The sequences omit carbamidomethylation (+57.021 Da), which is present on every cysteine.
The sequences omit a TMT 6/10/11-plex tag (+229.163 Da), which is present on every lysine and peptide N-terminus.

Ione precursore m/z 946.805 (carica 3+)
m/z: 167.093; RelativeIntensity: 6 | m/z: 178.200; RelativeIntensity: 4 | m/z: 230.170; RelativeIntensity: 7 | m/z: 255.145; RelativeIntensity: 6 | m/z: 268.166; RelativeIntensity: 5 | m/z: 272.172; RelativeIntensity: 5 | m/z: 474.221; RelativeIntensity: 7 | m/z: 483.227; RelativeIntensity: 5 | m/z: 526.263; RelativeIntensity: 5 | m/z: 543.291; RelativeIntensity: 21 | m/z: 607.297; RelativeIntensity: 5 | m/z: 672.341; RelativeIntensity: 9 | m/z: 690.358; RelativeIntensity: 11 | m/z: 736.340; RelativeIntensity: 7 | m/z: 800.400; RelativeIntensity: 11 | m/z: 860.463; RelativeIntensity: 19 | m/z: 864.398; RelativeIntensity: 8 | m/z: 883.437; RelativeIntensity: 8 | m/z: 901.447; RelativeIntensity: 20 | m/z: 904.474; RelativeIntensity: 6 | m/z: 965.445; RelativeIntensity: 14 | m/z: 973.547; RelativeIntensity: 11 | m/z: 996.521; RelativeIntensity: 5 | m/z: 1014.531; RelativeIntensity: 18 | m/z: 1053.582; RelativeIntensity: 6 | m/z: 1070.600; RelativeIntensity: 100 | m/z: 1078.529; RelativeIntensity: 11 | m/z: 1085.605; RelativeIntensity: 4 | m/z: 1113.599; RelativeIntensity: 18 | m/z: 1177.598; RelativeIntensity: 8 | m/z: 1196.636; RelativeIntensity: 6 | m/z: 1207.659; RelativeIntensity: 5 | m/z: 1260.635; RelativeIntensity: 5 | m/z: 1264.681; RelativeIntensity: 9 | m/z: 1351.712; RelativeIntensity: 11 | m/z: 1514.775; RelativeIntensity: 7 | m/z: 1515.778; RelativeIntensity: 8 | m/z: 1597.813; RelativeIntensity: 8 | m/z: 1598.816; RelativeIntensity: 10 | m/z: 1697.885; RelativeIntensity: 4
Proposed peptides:
* M(+15.99)TEEQTLVM(+15.99)YSGHPLGLFPSSPR, 99%
PTMs: oxidation on M1 and oxidation on M9; Chemical formula: C122[13C]4H197N30[15N]O39S2; Calculated monoisotopic mass: 2837.3931 Da; Organism: Mus musculus; Residues whose order the peaks leave open: M1-E3, G16-L17, P19-S21, P22-R23
Assigned peaks:
230.170: tag ion
255.145: y2-NH3
268.166: internal PLG
272.172: y2
526.263: y5-NH3
543.291: y5
607.297: b3
672.341: y6-H2O
690.358: y6
736.340: b4
800.400: b5-CH4SO
860.463: y8
864.398: b5
901.447: b6-CH4SO
965.445: b6
973.547: y9
1014.531: b7-CH4SO
1053.582: y10-NH3
1070.600: y10
1078.529: b7
1113.599: b8-CH4SO
1177.598: b8
1207.659: y11
1260.635: b9-CH4SO
1264.681: y12
1351.712: y13
1514.775: y14
1515.778: y14 M+1
1597.813: y15-CH4SO
1598.816: y15-CH4SO M+1

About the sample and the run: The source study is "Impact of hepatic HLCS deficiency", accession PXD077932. In terms of species, the sample is from Mus musculus. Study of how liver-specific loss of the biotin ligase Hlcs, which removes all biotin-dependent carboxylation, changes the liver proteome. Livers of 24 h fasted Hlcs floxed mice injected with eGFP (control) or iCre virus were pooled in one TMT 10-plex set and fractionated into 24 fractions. Sample conditions: run type: fraction series; material: liver; genotype: Hlcs floxed; time: 24 h fasted; tmt mix: eGFP-injected control and iCre-injected Hlcs liver knockout; fraction: 3. Proteolysis: trypsin. Instrument: Orbitrap Fusion Lumos (fragmentation by HCD).